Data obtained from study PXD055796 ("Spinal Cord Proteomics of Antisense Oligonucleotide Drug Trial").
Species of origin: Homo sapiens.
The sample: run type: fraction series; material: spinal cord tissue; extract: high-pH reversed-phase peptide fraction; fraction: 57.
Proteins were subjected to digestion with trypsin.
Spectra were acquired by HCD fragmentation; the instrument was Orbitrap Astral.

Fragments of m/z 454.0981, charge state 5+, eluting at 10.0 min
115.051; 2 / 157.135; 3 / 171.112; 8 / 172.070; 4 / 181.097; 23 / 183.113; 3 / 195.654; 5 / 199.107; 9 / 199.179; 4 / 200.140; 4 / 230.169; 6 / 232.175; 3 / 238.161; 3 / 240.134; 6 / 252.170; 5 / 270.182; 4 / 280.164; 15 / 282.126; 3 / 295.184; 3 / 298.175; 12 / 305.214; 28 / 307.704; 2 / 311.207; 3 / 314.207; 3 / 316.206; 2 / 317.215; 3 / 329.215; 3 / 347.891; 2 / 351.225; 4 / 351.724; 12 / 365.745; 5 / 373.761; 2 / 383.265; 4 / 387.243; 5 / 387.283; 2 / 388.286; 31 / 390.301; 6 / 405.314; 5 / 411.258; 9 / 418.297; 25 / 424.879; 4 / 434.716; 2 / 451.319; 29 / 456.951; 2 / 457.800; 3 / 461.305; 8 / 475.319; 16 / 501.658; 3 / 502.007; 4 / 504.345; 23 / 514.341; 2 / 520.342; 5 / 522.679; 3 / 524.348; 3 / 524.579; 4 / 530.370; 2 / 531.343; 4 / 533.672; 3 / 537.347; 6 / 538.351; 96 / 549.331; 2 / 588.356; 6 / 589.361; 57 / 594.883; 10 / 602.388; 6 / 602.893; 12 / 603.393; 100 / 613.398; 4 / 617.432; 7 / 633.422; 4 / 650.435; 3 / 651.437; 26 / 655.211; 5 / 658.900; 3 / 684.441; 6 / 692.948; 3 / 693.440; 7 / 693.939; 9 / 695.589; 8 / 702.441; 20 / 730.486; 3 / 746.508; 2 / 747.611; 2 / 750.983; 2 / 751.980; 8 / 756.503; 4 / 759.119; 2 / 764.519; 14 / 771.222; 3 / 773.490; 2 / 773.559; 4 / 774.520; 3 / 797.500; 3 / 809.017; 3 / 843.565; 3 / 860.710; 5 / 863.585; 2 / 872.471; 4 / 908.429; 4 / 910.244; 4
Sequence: [+304.2071]-LGNLAK[+304.2071]PTVIISK[+304.2071] [very high]
Intensity explained: 68%
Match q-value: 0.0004
Measured neutral mass: 2265.454 Da
Order not fixed by the main ion series: A5-K6, P7-T8
Ion assignments: PT-CO internal 171.112; GN internal 172.070; PT-H2O internal 181.097; PT internal 199.107; PTV-H2O internal 280.164; PTV internal 298.175; cleaved tag 305.214; TVI internal 314.207; y3-H2O++ 317.215; y4-H2O++ 373.761; a1 390.301; PTVI internal 411.258; b1 418.297; y1 451.319; b2 475.319; AK[+304.2071] internal 504.345; y2-H2O 520.342; y7++ 531.343; y2 538.351; b3 589.361; b6-NH3++ 594.883; b6++ 603.393; LAK[+304.2071] internal 617.432; y3-H2O 633.422; y3 651.437; b4-H2O 684.441; b8-H2O++ 693.440; b8-H2O++ 13C 693.939; b4 702.441; y4-H2O 746.508; b9++ 751.980; y4 764.519; y5 863.585